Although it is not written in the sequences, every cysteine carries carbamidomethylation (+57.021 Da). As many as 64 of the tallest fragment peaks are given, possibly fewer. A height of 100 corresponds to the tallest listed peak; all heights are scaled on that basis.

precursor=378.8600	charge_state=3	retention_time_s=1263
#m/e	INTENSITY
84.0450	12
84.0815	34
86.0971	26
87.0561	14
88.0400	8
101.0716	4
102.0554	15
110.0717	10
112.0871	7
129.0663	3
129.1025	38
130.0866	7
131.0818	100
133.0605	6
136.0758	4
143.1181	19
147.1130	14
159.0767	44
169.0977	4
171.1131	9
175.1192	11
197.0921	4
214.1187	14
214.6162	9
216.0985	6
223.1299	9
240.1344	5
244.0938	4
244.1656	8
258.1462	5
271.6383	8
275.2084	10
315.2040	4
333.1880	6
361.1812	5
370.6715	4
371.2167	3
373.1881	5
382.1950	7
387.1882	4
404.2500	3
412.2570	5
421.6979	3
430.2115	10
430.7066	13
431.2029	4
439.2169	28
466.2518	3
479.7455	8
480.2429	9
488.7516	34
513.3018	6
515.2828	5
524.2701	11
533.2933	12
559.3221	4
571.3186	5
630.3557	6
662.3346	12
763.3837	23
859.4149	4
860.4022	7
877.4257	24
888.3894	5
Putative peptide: SAVNTEEEKK
Probability: 99%
PTMs: none
Chemical formula: C46H79N13O20
Calculated mass: 1133.5564 Da
Error: +1.5 ppm
Bonds covered: 9 of 9
Source protein: Alpha-mannosidase 2 (MAN2A1, Q16706)
Residues: 988-997
Residues the ladder does not order: none
Identified fragments:
y1 147.1130
y2 275.2084
y3 404.2500
y4 533.2933
y5 662.3346
y6 763.3837
y6^2+ 382.1950
y7 877.4257
y7^2+ 439.2169
y8^2+ 488.7516
y9^2+ 524.2701
b2 159.0767
b3 258.1462
y1-18 129.1025
y1-17 130.0866
y4-18 515.2828
y7-18 859.4149
y7-17 860.4022
y7-18^2+ 430.2115
y7-17^2+ 430.7066
y8-18^2+ 479.7455
y8-17^2+ 480.2429
b3-18 240.1344
a2 131.0818
prec-17^3+ 373.1881
int AV-28 143.1181
int AV 171.1131
int VN 214.1187
int NT 216.0985
int EEK 387.1882
Imm-E-18 84.0450
Imm-K-17 84.0815
Imm-N 87.0561
Imm-E 102.0554

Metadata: The sample was prepared from Homo sapiens. Sample conditions: material: glioblastoma cell line cells. Frag. method: HCD.